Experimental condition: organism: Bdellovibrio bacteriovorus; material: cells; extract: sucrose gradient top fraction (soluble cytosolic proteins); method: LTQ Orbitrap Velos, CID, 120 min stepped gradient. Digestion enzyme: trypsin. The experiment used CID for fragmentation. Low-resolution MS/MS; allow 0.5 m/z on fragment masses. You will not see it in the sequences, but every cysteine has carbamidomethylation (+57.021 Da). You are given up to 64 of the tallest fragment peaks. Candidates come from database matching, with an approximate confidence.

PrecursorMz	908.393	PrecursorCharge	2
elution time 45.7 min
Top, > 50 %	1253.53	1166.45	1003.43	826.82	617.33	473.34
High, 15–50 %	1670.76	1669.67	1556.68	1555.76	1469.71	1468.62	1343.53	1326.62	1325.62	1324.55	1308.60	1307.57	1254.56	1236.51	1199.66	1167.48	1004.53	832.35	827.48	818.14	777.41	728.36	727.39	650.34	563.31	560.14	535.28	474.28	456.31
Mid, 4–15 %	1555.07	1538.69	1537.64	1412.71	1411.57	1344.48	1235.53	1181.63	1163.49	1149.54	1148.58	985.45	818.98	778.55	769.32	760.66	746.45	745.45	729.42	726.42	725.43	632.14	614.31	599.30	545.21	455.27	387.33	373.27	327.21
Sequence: YPSGSASYNGSQGSPNDK
Conf.: confident
Alternative assignments: none
Molecular formula: C75H110N22O31; Calculated mass: 1814.7707 Da; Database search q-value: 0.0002; Source protein: Putative Flp pilus-assembly TadG-like N-terminal domain-containing protein (Bd0148, Q6MRD9); Species: Bdellovibrio bacteriovorus; Order not shown by the fragments: N9-G10, P15-D17
Annotated peaks:
| m/z | ion |
|---|---|
| 455.27 | y(4)-H2O+ |
| 473.34 | y(4)+ |
| 535.28 | a(6)+ |
| 545.21 | b(6)-H2O+ |
| 560.14 | y(5)+ |
| 563.31 | b(6)+ |
| 599.30 | y(6)-H2O+ |
| 617.33 | y(6)+ |
| 650.34 | b(7)+ |
| 727.39 | y(7)-H2O+ |
| 728.36 | y(7)-NH3+ |
| 729.42 | y(7)-NH3+ 13C |
| 745.45 | y(7)+ |
| 746.45 | y(7)+ 13C |
| 826.82 | y(17)++ |
| 832.35 | y(8)+ |
| 985.45 | y(10)-H2O+ |
| 1003.43 | y(10)+ |
| 1004.53 | y(10)+ 13C |
| 1166.45 | y(11)+ |
| 1167.48 | y(11)+ 13C |
| 1235.53 | y(12)-H2O+ |
| 1236.51 | y(12)-NH3+ |
| 1253.53 | y(12)+ |
| 1254.56 | y(12)+ 13C |
| 1307.57 | y(13)-NH3+ |
| 1308.60 | y(13)-NH3+ 13C |
| 1324.55 | y(13)+ |
| 1325.62 | b(14)-H2O+ |
| 1326.62 | b(14)-H2O+ 13C |
| 1343.53 | b(14)+ |
| 1344.48 | b(14)+ 13C |
| 1411.57 | y(14)+ |
| 1412.71 | y(14)+ 13C |
| 1468.62 | y(15)+ |
| 1469.71 | y(15)+ 13C |
| 1537.64 | b(16)-NH3+ or y(16)-H2O+ |
| 1555.76 | y(16)+ |
| 1556.68 | y(16)+ 13C |
| 1669.67 | b(17)+ |
| 1670.76 | b(17)+ 13C |